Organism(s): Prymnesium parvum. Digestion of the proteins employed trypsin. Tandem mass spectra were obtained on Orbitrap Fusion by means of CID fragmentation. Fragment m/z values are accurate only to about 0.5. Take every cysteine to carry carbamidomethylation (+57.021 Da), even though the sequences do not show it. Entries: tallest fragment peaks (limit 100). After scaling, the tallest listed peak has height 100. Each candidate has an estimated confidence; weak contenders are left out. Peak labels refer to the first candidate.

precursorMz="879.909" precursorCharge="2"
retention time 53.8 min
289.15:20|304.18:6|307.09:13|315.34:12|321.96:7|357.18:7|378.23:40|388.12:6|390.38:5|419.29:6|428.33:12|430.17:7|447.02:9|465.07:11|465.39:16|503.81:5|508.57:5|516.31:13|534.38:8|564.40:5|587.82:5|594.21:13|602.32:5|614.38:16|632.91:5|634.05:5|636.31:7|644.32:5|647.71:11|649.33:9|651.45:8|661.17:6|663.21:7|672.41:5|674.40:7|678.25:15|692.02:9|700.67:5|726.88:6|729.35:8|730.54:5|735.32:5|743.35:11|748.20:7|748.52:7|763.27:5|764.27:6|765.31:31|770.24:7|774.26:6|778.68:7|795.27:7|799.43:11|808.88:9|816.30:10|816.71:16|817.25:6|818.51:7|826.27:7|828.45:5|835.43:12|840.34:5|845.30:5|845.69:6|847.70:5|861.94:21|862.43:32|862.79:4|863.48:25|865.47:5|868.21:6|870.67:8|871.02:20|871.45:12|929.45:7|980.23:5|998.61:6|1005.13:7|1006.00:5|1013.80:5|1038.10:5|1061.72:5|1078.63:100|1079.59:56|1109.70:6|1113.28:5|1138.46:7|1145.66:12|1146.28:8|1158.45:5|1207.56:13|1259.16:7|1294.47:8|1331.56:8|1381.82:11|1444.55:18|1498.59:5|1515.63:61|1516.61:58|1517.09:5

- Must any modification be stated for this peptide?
  Yes. To report: acetylation on the N-terminus.

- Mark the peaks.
  315.34 y3+ | 428.33 y4+ | 614.38 y6+ | 743.35 y7+ | 1078.63 y10+ | 1207.56 y11+ | 1294.47 y12+ | 647.71 y12++ | 1381.82 y13+ | 808.88 y15++ | 307.09 b2+ | 378.23 b3+ | 465.39 b4+ | 1145.66 b10+ | 1331.56 b12+ | 1444.55 b13+ | 1515.63 b14+ | 799.43 y15-H2O++ | 289.15 b2-H2O+ | 534.38 b5-H2O+ | 663.21 b6-H2O+ | 998.61 b9-H2O+ | 871.02 p-H2O++ | 1079.59 y10+ isotope | 1516.61 b14+ isotope

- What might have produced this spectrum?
  (ac)-TYASSEPTHEGELAPK (99%)